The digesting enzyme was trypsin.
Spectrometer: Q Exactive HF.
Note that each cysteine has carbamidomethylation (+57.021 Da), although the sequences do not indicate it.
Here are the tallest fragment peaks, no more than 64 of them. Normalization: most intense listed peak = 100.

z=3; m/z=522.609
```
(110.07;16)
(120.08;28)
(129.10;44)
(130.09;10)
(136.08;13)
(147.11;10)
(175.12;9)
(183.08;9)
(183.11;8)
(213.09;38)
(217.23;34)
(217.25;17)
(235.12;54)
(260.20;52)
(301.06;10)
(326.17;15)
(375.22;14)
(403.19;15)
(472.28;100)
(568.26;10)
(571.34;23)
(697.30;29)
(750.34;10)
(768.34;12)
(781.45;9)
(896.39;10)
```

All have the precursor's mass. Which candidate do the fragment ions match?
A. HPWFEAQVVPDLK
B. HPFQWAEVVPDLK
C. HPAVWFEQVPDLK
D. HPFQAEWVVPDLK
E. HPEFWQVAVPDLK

Answer: A

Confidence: 99%
Explained peaks:
110.07 → Imm-H
120.08 → Imm-F
129.10 → y1-H2O
130.09 → y1-NH3
147.11 → y1
213.09 → int(PD)
235.12 → b2
260.20 → y2
326.17 → int(PDL)
375.22 → y3
403.19 → b3-H2O
472.28 → y4
568.26 → b4
571.34 → y5
697.30 → b5
750.34 → b6-H2O
768.34 → b6
781.45 → y7-NH3
896.39 → b7